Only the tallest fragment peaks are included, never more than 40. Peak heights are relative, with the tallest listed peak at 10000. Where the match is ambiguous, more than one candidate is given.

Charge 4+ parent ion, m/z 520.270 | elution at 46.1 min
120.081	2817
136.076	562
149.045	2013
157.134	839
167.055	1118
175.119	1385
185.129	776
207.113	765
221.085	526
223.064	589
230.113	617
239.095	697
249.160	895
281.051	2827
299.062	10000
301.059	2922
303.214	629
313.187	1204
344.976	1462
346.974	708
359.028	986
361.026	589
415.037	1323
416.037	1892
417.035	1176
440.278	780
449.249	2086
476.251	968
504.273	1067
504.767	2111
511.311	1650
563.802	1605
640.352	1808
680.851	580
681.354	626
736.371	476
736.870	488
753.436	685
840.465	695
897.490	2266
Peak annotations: y1 +R at 175.119; y2 +K at 303.214; y4 +AH at 511.311; y5 +E at 640.352; y6 +I at 753.436; y7 +S at 840.465; y8 +G at 897.490; y8++ at 449.249; y10++ +TQ at 563.802; y12++ +SF at 680.851; b2 +LA at 185.129; b3 +Q at 313.187; b4 +Y at 476.251; y9-H2O++ at 504.273; y9-NH3++ at 504.767; y13-H2O++ at 736.371; a2 at 157.134; internal TQ at 230.113; imm F at 120.081; imm Y at 136.076; y12++ 13C at 681.354; y13-H2O++ 13C at 736.870
Peptide: LAQYIESFTQGSIEAHKR
Assignment confidence: 0.99
Modified residues: none
Explained intensity: 45%
Protein match: Dipeptidyl peptidase 3 (DPP3, Q9NY33)
Order not fixed by the main ion series: L1-A2, I5-E6, S7-F8, T9-Q10, A15-H16

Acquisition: The sample was taken from Homo sapiens. Fragmentation method: HCD.